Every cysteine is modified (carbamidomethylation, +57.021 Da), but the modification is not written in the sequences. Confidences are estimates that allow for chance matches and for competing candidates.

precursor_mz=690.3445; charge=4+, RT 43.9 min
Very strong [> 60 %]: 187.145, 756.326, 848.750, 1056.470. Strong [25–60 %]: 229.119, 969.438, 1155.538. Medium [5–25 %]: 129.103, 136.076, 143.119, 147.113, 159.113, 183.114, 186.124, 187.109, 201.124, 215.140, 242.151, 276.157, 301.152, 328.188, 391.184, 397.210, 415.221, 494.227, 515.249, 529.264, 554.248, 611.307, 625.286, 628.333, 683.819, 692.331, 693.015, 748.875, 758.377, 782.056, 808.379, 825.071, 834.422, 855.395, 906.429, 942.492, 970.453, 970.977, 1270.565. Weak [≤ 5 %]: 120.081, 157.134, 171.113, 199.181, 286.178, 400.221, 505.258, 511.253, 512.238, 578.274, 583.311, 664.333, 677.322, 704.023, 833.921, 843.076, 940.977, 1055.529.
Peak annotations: 505.258 [y4]; 748.875 [y13++]; 906.429 [y16++]; 1055.529 [y19++]; 704.023 [y19+++]; 758.377 [y20+++]; 782.056 [y21+++]; 825.071 [y22+++]; 848.750 [y23+++]; 215.140 [b2]; 286.178 [b3]; 415.221 [b4]; 397.210 [b4-H2O]; 187.145 [a2]; 136.076 [immonium Y]
Best match: TIAEAYGIKAEDVAHRDNLADAVCR
Confidence: good, 90%
Also possible: none
Modifications: only the fixed ones; Monoisotopic mass: 2757.3504 Da; Precursor error: -0.6 ppm; Explained intensity: 34%; Backbone bonds with an ion: 8 of 24; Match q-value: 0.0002; Observed mass: 2757.349 Da; Residues the ladder does not order: T1-I2, G7-K9, A10-D12, V13-D21, A22-R25

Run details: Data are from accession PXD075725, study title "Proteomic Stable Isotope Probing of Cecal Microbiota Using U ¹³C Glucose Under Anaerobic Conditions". Conditions of this sample: organism: mouse cecal microbiota; treatment: 100% U-13C glucose labelling; medium: deoxygenated M9 medium with 0.3 g/L sodium thioglycolate; setting: anaerobic incubation. Protease: trypsin. The fragmentation method was HCD, and the measurements were made on Orbitrap Fusion Lumos.